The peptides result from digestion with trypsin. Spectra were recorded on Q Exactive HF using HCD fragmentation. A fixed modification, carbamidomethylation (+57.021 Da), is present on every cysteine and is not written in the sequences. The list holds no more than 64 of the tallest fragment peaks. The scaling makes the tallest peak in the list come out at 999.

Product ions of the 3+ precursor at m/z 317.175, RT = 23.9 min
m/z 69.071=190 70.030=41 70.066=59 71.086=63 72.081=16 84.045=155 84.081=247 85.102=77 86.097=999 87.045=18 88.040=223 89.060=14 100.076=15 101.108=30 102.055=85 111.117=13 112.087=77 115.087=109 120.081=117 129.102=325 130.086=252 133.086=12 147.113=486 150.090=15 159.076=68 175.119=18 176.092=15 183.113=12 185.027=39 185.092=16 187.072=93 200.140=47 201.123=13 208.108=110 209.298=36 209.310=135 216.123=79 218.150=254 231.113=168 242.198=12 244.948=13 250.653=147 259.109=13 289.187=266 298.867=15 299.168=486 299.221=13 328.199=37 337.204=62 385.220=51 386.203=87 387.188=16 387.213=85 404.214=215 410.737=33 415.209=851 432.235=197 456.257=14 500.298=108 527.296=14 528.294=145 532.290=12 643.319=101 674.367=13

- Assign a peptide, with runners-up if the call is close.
  EFRIDAAK (confident)

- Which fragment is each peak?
  147.113 = y1, 218.150 = y2, 289.187 = y3, 404.214 = y4, 337.204 = y6++, 410.737 = y7++, 129.102 = y1-H2O, 130.086 = y1-NH3, 200.140 = y2-H2O, 201.123 = y2-NH3, 386.203 = y4-H2O, 387.188 = y4-NH3, 328.199 = y6-H2O++, 259.109 = b2-H2O, 415.209 = b3-H2O, 208.108 = b3-H2O++, 528.294 = b4-H2O, 643.319 = b5-H2O, 102.055 = a1, 159.076 = internal DA-CO, 187.072 = internal DA, 385.220 = internal RID, 456.257 = internal RIDA, 532.290 = internal FRID, 84.045 = imm(E-H2O), 84.081 = imm(K-NH3), 86.097 = imm(L/I), 88.040 = imm(D), 101.108 = imm(K), 112.087 = imm(R-NH3), 120.081 = imm(F)

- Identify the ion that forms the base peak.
  m/z 86.097 is imm(L/I): the immonium ion of leucine or isoleucine.